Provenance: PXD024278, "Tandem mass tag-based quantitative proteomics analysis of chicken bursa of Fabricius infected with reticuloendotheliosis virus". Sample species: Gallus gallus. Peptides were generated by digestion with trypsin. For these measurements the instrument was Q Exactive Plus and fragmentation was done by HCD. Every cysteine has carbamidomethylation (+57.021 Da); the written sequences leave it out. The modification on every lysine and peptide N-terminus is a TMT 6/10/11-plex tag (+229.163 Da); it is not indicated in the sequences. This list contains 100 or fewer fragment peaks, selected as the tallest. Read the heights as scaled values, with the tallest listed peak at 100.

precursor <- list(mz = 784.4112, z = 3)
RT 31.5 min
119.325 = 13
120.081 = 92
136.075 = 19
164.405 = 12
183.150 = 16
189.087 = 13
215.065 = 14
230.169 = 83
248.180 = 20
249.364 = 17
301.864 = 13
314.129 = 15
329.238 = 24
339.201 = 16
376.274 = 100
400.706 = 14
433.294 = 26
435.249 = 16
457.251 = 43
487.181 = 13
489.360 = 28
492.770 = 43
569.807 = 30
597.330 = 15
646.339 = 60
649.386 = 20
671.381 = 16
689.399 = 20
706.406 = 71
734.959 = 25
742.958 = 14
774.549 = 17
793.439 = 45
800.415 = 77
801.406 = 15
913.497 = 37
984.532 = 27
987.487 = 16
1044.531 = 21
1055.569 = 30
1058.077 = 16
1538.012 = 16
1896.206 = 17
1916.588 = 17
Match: MLGDPGLAATMEAASGCIK
Match confidence: 0.99
Could also be: n/a
Modifications: only the fixed ones; Molecular formula: C94[13C]8H173N23[15N]2O31S3; Monoisotopic mass: 2350.2101 Da; Precursor mass error: +0.7 ppm; Intensity explained: 48%; Bonds covered: 10 of 18; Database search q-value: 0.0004; Protein: SKI2 subunit of superkiller complex (SKIV2L, A0A8V0ZZI7); Stretches of unproven order: M1-D4, P5-G6, T10-A14
Fragment annotation: tag ion 230.169, int PGLA 339.201, y1 376.274, y2 489.360, b4 646.339, y3 649.386, y4 706.406, y5 793.439, b6 800.415, b7 913.497, b8 984.532, y18-NH3++ 987.487, b9 1055.569